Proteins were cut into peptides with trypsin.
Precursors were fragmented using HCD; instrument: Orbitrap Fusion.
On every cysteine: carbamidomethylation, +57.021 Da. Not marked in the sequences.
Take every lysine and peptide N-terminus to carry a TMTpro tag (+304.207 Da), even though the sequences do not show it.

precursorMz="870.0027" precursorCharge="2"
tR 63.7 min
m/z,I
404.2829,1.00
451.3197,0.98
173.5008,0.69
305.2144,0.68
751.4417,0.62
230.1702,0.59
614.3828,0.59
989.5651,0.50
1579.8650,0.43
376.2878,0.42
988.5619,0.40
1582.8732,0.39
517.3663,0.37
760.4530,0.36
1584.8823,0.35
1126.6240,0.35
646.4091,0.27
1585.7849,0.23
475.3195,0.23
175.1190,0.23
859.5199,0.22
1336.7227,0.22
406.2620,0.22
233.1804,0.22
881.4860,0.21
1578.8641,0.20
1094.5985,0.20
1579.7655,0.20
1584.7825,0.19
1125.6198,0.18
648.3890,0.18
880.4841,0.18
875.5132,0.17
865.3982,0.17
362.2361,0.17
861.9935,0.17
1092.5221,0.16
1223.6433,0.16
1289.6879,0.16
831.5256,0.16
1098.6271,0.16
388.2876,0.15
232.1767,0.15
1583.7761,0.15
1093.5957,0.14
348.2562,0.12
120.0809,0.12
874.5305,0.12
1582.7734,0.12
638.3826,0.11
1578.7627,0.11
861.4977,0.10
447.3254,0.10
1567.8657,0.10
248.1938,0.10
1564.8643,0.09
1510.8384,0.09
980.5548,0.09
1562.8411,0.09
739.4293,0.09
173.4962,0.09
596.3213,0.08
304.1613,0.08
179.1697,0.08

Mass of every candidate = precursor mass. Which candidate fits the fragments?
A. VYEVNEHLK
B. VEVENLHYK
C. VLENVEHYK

Choose C, VLENVEHYK.

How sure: near certain, 99%
What each peak is: 451.3197 (y1) | 614.3828 (y2) | 751.4417 (y3) | 880.4841 (y4) | 1093.5957 (y6) | 404.2829 (b1) | 517.3663 (b2) | 646.4091 (b3) | 760.4530 (b4) | 859.5199 (b5) | 988.5619 (b6) | 1125.6198 (b7) | 376.2878 (a1) | 831.5256 (a5) | 305.2144 (tag ion) | 989.5651 (b6 isotope)